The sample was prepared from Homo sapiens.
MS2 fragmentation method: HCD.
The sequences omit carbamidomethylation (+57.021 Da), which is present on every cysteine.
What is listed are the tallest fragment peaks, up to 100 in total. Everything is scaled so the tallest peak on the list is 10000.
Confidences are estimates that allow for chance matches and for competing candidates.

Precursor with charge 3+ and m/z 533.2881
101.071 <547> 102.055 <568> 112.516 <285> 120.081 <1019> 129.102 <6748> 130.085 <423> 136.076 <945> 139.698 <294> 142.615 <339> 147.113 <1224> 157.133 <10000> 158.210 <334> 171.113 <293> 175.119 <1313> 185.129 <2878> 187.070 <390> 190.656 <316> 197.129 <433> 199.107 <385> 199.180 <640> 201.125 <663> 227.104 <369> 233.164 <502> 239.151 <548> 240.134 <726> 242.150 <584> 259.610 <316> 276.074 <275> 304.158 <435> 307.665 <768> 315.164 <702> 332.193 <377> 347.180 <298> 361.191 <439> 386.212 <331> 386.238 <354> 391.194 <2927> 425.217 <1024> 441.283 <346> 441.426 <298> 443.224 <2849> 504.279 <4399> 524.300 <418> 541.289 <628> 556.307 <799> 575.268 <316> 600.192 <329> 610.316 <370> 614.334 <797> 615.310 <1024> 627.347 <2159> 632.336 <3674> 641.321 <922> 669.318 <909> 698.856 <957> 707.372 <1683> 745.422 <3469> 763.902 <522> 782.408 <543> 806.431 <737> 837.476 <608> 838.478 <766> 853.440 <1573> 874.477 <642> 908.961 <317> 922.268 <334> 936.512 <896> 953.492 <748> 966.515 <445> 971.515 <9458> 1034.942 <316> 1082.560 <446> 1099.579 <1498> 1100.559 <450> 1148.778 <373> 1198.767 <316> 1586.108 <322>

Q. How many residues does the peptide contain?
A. Peptide length = 14 residues.

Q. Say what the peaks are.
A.
m/z 175.12: y1
m/z 304.16: y2
m/z 391.19: y3
m/z 504.28: y4
m/z 632.34: y5
m/z 745.42: y6
m/z 971.52: y8
m/z 1099.58: y9
m/z 614.33: y10++
m/z 707.37: y12++
m/z 185.13: b2
m/z 242.15: b3
m/z 627.35: b6
m/z 853.44: b8
m/z 966.52: b9
m/z 615.31: y5-NH3
m/z 307.67: y5-H2O++
m/z 1082.56: y9-NH3
m/z 541.29: y9-H2O++
m/z 698.86: y12-NH3++
m/z 610.32: b6-NH3
m/z 157.13: a2
m/z 171.11: LG internal
m/z 187.07: GE internal
m/z 199.11: PE-CO internal
m/z 201.13: IS internal
m/z 227.10: PE internal
m/z 315.16: GEK internal
m/z 443.22: GEKQ internal
m/z 101.07: imm. Q
m/z 102.06: imm. E

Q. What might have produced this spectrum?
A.
* ALGEKQPELQISER: almost certain